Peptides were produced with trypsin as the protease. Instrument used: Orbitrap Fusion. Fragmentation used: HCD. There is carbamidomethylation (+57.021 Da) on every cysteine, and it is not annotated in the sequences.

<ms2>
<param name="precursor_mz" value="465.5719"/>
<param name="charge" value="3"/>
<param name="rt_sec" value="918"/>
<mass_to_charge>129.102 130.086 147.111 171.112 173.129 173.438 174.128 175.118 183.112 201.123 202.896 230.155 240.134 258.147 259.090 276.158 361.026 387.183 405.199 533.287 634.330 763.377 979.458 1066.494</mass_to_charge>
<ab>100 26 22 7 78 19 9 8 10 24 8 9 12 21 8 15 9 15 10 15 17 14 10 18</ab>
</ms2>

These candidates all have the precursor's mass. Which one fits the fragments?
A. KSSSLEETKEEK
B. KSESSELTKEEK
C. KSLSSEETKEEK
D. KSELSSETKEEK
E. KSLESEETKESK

KSLSSEETKEEK, candidate C. b and y ions with a match: 6 for A, 5 for B, 8 for C, 6 for D and 2 for E.

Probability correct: 0.99
Peak labels:
y1-H2O: 129.10
y1-NH3: 130.09
y1: 147.11
y2-H2O: 258.15
y2: 276.16
y3-H2O: 387.18
y3: 405.20
y4: 533.29
y5: 634.33
y6: 763.38
y8: 979.46
y9: 1066.49